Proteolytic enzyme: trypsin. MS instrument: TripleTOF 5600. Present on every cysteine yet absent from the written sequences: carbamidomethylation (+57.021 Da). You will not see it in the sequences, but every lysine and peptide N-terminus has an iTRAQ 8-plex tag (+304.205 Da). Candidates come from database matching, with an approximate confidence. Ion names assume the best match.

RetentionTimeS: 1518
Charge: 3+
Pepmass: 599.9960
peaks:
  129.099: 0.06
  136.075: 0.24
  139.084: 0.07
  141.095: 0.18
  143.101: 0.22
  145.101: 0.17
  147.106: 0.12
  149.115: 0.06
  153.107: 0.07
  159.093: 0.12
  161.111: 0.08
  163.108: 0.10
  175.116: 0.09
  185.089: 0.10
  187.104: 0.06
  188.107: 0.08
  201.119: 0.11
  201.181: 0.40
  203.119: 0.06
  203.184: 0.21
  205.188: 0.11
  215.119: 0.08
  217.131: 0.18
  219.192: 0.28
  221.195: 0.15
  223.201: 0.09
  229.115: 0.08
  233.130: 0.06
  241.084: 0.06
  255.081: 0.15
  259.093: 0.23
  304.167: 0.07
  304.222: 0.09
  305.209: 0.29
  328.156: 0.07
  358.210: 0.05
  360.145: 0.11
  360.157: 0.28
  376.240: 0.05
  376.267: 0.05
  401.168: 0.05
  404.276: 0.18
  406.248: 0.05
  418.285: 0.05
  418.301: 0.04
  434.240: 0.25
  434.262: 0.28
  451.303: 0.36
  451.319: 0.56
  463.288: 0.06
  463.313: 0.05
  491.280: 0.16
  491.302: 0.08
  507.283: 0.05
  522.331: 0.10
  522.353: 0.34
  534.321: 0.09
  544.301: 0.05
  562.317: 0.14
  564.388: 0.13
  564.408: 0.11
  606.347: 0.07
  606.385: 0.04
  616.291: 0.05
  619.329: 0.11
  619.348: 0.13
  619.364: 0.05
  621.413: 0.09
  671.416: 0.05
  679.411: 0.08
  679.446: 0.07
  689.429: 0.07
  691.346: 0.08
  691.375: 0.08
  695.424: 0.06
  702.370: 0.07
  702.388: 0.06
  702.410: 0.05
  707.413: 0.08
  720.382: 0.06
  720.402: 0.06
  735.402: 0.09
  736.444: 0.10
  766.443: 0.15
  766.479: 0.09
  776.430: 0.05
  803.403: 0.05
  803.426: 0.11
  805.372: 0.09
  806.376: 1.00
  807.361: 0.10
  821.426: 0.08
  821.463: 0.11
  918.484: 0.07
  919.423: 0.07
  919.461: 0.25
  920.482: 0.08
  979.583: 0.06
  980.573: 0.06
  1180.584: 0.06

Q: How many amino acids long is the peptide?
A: 10 amino acid residues.

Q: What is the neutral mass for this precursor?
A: A neutral mass of 1796.966 Da follows from (m/z − 1.00728) × 3.

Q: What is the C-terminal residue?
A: It is lysine (K).

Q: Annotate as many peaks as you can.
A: {"451.32": "y1", "564.41": "y2", "434.26": "b1", "562.32": "b2", "691.35": "b3", "806.38": "b4", "919.46": "b5", "544.30": "b2-H2O", "534.32": "a2"}

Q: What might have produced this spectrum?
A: EQEDLLSDLK (firm)

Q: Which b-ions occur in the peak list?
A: b1, b2, b3, b4 and b5.